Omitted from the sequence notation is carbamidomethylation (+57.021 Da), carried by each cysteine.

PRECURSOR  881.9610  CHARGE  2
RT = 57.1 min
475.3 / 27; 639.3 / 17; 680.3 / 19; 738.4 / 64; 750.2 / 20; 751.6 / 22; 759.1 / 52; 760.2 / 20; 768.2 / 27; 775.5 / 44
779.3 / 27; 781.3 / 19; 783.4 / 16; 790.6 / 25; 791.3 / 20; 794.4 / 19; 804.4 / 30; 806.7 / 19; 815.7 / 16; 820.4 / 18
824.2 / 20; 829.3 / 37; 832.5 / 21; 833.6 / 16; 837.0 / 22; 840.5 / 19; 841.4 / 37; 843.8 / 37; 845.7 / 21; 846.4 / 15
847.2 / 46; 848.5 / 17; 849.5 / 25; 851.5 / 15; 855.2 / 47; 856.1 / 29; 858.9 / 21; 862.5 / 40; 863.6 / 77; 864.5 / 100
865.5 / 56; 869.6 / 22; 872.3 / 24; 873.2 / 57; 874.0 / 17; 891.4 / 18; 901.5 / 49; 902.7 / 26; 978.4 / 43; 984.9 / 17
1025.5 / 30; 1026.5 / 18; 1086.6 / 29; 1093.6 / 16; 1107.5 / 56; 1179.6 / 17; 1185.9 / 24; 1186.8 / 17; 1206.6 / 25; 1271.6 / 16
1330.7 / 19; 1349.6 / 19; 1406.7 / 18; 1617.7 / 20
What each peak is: y7 738.4, y8 +Y 901.5, y10 +GK 1086.6, y12 +DE 1330.7, y13 2+ +W 759.1, b7 862.5, b8 +Y 1025.5, b12 1406.7, precursor-H2O 2+ 873.2, y8 M+1 902.7, b8 M+1 1026.5
Proposed peptides: {"FVWDEGKYPVNAPLK": "90%"}
Mods: none; Molecular formula: C85H123N19O22; Residues the ladder does not order: F1-V2, D4-E5, G6-K7, P9-A12, P13-K15

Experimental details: Cleaved with trypsin. Fragment ions were generated by CID. Fragment m/z values are accurate only to about 0.5.